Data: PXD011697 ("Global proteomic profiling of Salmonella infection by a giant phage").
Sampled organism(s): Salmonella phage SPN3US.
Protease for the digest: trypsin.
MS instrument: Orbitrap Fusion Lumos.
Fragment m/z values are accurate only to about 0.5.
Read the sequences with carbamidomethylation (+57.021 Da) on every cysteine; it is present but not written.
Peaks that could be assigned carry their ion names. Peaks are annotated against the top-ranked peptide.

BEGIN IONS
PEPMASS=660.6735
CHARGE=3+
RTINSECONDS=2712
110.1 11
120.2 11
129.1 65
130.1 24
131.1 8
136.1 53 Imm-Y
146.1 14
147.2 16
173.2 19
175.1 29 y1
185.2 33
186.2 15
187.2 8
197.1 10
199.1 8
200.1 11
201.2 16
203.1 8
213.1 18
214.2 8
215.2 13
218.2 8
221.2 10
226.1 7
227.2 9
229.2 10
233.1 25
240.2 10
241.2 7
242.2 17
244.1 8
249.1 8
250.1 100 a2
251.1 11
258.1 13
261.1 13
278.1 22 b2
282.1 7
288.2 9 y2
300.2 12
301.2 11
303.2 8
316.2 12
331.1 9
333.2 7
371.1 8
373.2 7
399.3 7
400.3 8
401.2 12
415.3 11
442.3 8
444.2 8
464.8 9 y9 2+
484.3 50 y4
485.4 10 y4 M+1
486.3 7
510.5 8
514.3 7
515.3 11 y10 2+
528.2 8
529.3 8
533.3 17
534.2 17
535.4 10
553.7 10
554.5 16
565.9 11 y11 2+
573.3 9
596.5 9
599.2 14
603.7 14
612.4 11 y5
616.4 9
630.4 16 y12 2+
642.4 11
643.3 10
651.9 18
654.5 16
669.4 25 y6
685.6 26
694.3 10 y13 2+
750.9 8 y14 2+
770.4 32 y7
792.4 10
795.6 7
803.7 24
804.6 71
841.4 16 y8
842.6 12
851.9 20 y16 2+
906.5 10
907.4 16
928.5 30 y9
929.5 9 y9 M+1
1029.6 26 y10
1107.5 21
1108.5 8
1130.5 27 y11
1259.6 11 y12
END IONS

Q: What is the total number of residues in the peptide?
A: It has 18 residues.

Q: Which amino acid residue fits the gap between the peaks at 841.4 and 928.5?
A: The step is 87.1; serine (S) has residue mass 87.0 and matches it.

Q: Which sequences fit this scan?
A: NYSDLQETTSATGKPVLR
Certainty: firm, 99%

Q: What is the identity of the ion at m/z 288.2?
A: m/z 288.2 represents y2, namely the last 2 residues (LR), charge 1+.

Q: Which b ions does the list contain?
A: b2.

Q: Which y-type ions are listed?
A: y1, y2, y4, y5, y6, y7, y8, y9, y10, y11, y12, y13, y14 and y16.

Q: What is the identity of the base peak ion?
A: At m/z 250.1: a2, corresponding to the first 2 residues (NY), charge 1+, minus CO.